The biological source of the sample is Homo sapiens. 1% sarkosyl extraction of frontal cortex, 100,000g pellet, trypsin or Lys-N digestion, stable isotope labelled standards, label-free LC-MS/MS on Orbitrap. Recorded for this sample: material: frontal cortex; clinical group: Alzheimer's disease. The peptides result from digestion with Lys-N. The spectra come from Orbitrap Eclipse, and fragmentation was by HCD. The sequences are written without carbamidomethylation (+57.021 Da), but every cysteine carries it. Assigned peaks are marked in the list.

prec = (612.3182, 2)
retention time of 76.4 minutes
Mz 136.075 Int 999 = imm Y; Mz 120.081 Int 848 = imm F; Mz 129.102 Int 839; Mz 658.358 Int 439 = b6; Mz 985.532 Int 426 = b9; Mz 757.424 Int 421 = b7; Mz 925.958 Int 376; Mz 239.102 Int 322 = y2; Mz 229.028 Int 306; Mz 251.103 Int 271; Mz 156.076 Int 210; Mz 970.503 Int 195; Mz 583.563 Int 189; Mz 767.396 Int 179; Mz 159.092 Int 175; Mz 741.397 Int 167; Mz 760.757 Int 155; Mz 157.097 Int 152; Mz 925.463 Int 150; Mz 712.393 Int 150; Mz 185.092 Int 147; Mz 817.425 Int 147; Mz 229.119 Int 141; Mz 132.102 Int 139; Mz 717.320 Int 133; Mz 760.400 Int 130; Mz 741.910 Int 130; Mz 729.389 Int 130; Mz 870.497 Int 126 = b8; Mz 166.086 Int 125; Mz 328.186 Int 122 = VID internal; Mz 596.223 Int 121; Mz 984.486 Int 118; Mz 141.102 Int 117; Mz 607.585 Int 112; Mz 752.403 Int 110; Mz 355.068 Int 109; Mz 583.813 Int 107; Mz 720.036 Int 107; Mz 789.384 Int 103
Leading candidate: KEFGPVVIDYG (very likely, 90%)
Monoisotopic mass: 1222.6234 Da | Precursor error: -1.3 ppm | Matched intensity: 39% | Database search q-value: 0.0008 | Order not shown by the fragments: K1-V6, Y10-G11